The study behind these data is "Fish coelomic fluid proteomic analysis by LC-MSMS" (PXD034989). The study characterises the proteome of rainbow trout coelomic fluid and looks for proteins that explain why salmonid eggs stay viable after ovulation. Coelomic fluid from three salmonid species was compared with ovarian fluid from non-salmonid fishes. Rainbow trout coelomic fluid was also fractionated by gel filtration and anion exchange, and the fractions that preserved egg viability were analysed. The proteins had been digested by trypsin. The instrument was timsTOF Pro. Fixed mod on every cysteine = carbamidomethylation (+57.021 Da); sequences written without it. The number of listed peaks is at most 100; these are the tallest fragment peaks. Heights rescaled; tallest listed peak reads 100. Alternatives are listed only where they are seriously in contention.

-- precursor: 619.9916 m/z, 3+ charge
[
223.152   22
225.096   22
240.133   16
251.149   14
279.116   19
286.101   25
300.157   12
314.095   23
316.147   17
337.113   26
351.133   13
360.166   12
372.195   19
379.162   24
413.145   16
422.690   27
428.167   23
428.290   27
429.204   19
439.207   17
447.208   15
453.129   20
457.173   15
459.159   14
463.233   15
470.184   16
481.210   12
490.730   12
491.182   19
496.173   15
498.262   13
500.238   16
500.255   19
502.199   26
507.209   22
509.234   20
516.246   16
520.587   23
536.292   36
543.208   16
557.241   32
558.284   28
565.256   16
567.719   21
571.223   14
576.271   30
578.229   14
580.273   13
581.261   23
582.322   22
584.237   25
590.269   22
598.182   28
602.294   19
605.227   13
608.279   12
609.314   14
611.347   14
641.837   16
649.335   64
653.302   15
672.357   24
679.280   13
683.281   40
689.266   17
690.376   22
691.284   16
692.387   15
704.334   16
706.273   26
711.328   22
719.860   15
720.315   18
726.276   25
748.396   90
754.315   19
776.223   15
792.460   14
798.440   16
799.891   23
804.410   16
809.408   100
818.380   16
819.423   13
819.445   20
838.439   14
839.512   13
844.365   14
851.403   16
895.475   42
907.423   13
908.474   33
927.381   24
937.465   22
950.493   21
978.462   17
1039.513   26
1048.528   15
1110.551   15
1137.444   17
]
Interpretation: HLVANNVAMVHEDAPLK
Estimated probability: 99%
Modifications: none
Chemical formula: C81H132N24O24S
Theoretical neutral mass: 1856.9567 Da
Share of listed intensity explained: 24%
Backbone bonds with an ion: 9 of 16
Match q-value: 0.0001
Order taken from the database: H1-L2, V3-N6, E12-D13, A14-P15, L16-K17
Peak assignments:
y4 428.29
y6 +ED 672.36
y7 +H 809.41
y8 +V 908.47
y9 +M 1039.51
y10 +A 1110.55
y15++ 804.41
b2 +HL 251.15
b6 649.34
b7 +V 748.40
b8 +A 819.45
b9 +M 950.49
b15++ 799.89
a2 223.15
int AMVH 439.21